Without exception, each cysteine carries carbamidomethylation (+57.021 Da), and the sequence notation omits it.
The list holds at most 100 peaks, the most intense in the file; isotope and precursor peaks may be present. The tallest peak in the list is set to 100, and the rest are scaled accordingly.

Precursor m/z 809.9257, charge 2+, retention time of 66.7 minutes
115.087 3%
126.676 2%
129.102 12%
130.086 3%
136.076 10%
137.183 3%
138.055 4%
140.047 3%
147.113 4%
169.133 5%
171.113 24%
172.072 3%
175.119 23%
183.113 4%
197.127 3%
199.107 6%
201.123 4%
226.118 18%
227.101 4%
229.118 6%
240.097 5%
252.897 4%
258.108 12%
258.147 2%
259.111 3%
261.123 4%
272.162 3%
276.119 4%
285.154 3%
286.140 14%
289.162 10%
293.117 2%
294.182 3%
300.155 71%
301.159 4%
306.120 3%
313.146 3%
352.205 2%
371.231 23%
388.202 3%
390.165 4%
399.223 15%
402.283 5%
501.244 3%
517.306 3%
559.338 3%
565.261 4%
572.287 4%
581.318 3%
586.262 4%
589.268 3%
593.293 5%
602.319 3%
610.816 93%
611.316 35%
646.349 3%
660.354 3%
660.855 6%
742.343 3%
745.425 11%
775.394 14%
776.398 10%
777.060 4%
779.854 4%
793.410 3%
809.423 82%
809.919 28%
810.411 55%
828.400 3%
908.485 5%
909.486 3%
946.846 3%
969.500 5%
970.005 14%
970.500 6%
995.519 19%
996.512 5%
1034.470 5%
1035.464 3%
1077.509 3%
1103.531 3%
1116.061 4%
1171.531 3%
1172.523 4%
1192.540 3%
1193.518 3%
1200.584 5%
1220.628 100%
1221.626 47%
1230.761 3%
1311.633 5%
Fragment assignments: 175.119: y1 +R; 402.283: y3 +VK; 517.306: y4 +D; 646.349: y5 +E; 745.425: y6 +V; 908.485: y7 +Y; 995.519: y8 +S; 1220.628: y10 +PQ; 610.816: y10++; 660.354: y11++ +V; 171.113: b2 +LG; 300.155: b3 +E; 399.223: b4 +V; 272.162: a3; 371.231: a4; 169.133: internal VP-CO; 197.127: internal VP; 201.123: internal EV-CO; 226.118: internal PQ; 229.118: internal EV; 286.140: internal GEV; 136.076: imm Y; 301.159: b3 iso1; 611.316: y10++ iso1; 909.486: y7 iso1; 1221.626: y10 iso1
Call: LGEVPQSYVEDVKR, confident
Mods: none
Elemental formula: C71H115N19O24
Mass error: +0.4 ppm
Explained intensity: 56%
Bonds covered: 10 of 13
Measured neutral mass: 1617.837 Da

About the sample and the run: The sample under study is from Nematostella vectensis. Proteins were cut into peptides with trypsin. Tandem mass spectra were obtained on Q Exactive by means of HCD fragmentation.